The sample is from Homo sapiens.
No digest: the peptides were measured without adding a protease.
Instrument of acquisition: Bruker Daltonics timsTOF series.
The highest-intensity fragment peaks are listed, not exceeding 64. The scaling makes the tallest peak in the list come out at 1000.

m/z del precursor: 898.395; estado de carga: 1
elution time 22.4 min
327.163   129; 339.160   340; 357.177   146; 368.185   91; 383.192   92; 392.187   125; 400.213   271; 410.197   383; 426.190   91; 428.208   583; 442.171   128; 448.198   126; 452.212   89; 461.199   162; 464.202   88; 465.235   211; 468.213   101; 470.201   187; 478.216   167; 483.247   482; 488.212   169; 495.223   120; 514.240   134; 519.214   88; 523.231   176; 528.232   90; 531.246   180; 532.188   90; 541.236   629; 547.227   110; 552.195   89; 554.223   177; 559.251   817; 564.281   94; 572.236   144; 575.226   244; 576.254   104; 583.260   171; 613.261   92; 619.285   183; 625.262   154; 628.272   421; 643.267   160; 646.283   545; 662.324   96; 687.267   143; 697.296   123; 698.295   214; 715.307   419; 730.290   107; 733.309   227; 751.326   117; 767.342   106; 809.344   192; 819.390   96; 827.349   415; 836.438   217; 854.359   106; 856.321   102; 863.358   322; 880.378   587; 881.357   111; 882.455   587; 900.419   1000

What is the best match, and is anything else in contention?
APSATMSSF
Certainty: almost certain

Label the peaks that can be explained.
572.236 [y5+], 643.267 [y6+], 730.290 [y7+], 827.349 [y8+], 327.163 [b4+], 428.208 [b5+], 559.251 [b6+], 646.283 [b7+], 733.309 [b8+], 554.223 [y5-H2O+], 625.262 [y6-H2O+], 809.344 [y8-H2O+], 410.197 [b5-H2O+], 541.236 [b6-H2O+], 628.272 [b7-H2O+], 715.307 [b8-H2O+], 400.213 [a5+], 531.246 [a6+], 880.378 [prec-H2O+], 881.357 [prec-NH3+], 357.177 [internal-PSAT], 488.212 [internal-PSATM]

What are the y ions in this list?
y5, y6, y7 and y8.

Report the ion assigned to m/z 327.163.
m/z 327.163 is b4+: the first 4 residues (APSA), charge 1+.